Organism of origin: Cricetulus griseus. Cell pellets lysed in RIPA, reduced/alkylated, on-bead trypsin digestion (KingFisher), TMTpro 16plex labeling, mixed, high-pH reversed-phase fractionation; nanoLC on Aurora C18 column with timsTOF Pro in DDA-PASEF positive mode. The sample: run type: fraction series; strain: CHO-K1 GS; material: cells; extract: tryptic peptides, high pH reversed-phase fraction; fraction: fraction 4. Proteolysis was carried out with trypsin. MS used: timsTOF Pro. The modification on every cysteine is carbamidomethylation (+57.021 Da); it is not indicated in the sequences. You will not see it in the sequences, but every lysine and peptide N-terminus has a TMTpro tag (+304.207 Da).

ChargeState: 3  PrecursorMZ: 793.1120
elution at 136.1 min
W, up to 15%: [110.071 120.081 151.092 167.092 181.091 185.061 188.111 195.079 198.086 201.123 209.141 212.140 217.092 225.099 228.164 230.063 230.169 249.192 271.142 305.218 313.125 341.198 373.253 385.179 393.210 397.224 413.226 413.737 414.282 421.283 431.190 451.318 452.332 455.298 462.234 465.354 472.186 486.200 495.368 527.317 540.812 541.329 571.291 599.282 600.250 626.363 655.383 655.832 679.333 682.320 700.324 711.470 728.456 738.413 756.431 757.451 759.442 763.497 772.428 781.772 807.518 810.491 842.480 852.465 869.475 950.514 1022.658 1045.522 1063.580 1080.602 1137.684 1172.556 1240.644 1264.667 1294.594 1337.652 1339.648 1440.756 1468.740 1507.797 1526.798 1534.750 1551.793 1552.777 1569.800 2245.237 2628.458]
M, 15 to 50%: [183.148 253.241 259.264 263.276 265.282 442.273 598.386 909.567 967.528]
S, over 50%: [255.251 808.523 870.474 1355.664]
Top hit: HVNTNPLCDLTPIFK 0.99
Modifications: only the fixed ones; Backbone bonds with an ion: 13 of 14; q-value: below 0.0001; Order not shown by the fragments: V2-N3
Explained peaks: 451.318 is y1+; 598.386 is y2+; 711.470 is y3+; 808.523 is y4+; 909.567 is y5+; 1022.658 is y6+; 1137.684 is y7+; 442.273 is b1+; 655.383 is b3+; 756.431 is b4+; 870.474 is b5+; 967.528 is b6+; 1080.602 is b7+; 540.812 is b7++; 1240.644 is b8+; 1355.664 is b9+; 1468.740 is b10+; 1569.800 is b11+; 738.413 is b4-H2O+; 852.465 is b5-H2O+; 950.514 is b6-NH3+; 1063.580 is b7-NH3+; 1337.652 is b9-H2O+; 1551.793 is b11-H2O+; 1552.777 is b11-NH3+; 414.282 is a1+; 842.480 is a5+; 1440.756 is a10+; 486.200 is PLCD internal; 599.282 is PLCDL internal; 110.071 is immonium H; 120.081 is immonium F